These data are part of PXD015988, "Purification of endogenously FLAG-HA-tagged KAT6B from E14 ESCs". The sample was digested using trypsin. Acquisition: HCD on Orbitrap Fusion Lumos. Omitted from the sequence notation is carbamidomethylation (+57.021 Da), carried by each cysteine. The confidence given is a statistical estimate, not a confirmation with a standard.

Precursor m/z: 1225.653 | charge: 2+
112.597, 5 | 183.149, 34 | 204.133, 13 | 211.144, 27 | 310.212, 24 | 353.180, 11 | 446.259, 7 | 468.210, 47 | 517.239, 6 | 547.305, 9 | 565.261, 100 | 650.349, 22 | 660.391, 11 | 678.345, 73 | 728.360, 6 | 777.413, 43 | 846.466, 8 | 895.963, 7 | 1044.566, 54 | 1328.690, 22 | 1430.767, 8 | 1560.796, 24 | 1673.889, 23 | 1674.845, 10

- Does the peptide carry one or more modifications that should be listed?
  Yes, it is modified: cyclisation to pyroglutamate on the N-terminus.

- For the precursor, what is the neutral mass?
  2449.291 Da, where the mass equals 2 times (m/z − 1.00728).

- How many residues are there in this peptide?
  22 residues long.

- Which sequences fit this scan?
  (pyro)-QLQDPLVIMTGNIPTWLTELGK
Assignment confidence: near certain, 99%

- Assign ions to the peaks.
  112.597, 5 ? | 183.149, 34 int PL-28 | 204.133, 13 y2 | 211.144, 27 int PL | 310.212, 24 int PLV | 353.180, 11 b3 | 446.259, 7 y4 | 468.210, 47 b4 | 517.239, 6 ? | 547.305, 9 y5 | 565.261, 100 b5 | 650.349, 22 a6 | 660.391, 11 y6 | 678.345, 73 b6 | 728.360, 6 int PTWLTE | 777.413, 43 b7 | 846.466, 8 y7 | 895.963, 7 ? | 1044.566, 54 y9 | 1328.690, 22 ? | 1430.767, 8 ? | 1560.796, 24 y14 | 1673.889, 23 y15 | 1674.845, 10 ?